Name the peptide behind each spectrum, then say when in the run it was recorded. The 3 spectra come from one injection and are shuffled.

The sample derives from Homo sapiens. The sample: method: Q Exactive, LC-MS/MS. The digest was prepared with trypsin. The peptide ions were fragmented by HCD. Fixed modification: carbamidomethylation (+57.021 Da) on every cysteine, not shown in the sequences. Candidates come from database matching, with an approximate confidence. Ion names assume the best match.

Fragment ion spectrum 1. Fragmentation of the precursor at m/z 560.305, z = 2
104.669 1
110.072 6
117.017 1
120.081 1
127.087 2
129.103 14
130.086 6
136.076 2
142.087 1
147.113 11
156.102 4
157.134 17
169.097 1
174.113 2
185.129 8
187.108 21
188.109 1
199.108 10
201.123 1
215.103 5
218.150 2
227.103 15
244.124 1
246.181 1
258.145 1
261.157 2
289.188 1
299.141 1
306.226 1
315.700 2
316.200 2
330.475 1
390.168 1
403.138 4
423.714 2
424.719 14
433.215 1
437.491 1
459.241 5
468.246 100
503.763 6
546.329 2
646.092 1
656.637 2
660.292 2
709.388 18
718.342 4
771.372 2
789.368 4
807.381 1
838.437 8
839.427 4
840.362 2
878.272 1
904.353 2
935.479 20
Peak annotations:
  129.103 y1-H2O+
  130.086 y1-NH3+
  136.076 imm Y
  147.113 y1+
  157.134 a2+
  169.097 internal AP
  185.129 b2+
  199.108 internal PE-CO
  201.123 y2-NH3+
  218.150 y2+
  227.103 internal PE
  258.145 internal EK
  289.188 y3+
  390.168 internal PEY
  459.241 y8-H2O++
  468.246 y8++
  503.763 y9++
  546.329 y5+
  709.388 y6+
  718.342 internal PEYEKA
  838.437 y7+
  935.479 y8+
Candidate peptides: {"LAPEYEKAAK": "99%"}
Eluted at 39.4 min

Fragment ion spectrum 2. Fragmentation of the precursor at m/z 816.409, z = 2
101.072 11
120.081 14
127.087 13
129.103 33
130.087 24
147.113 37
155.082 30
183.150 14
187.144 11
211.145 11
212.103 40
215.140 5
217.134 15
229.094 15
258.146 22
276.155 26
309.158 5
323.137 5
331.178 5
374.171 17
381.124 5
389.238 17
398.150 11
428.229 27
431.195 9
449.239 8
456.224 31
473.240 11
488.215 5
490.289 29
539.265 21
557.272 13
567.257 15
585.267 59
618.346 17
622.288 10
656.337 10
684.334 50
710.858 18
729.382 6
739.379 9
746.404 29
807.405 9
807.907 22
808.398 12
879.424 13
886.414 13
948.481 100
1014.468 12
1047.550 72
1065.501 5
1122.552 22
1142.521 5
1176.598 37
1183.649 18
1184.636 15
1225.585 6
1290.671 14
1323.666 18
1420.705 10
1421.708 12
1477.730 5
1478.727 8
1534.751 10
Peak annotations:
  101.072 imm Q
  120.081 imm F
  127.087 a2+
  129.103 y1-H2O+
  130.087 y1-NH3+
  147.113 y1+
  155.082 b2+
  187.144 internal TL-CO
  212.103 b3+
  215.140 internal TL
  258.146 y2-H2O+
  276.155 y2+
  309.158 b4+
  374.171 internal PFE
  389.238 y3+
  428.229 a5+
  431.195 internal GPFE
  456.224 b5+
  473.240 internal PFEV
  490.289 y4+
  557.272 a6+
  567.257 b6-H2O+
  585.267 b6+
  618.346 y5+
  656.337 a7+
  684.334 b7+
  710.858 y12++
  729.382 y6-NH3+
  739.379 y13++
  746.404 y6+
  807.405 parent-H2O++
  807.907 parent-NH3++
  886.414 b9+
  948.481 y8+
  1014.468 b10+
  1047.550 y9+
  1142.521 b11+
  1176.598 y10+
  1225.585 b12-H2O+
  1323.666 y11+
  1420.705 y12+
  1421.708 y12+ isotope
  1477.730 y13+
  1478.727 y13+ isotope
  1534.751 y14+
Candidate peptides: {"PGGPFEVMAQQTLEK": "99%"}
Eluted at 157.0 min

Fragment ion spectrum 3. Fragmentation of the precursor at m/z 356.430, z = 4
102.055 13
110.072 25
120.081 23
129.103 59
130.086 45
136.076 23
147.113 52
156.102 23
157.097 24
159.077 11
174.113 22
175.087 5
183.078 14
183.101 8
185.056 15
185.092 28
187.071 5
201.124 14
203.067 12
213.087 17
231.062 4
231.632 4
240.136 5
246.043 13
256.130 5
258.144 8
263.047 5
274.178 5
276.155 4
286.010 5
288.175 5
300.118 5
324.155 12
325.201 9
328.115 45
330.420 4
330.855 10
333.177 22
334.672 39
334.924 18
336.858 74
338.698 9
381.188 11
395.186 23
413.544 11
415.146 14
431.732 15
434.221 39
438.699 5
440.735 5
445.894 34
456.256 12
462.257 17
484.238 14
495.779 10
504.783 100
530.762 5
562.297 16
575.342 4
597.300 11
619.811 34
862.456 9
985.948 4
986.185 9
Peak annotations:
  102.055 imm E
  110.072 imm H
  129.103 y1-H2O+
  130.086 y1-NH3+
  147.113 y1+
  157.097 a2+
  159.077 internal TG
  185.092 b2+
  187.071 internal GE
  203.067 internal DD-CO
  213.087 internal PD
  231.062 internal DD
  258.144 y2-H2O+
  276.155 y2+
  300.118 b3+
  325.201 internal PAR
  328.115 internal PDD
  333.177 y3+
  334.672 y12++++
  334.924 y12++++ isotope
  336.858 y9+++
  413.544 y11+++
  415.146 b4+
  434.221 y4+
  438.699 b8++
  445.894 y12+++
  456.256 y8++
  462.257 internal PARH
  495.779 y9-H2O++
  504.783 y9++
  562.297 y10++
  575.342 internal PARHI
  619.811 y11++
Candidate peptides: {"SPDDPARHITGEK": "99%"}
Eluted at 41.4 min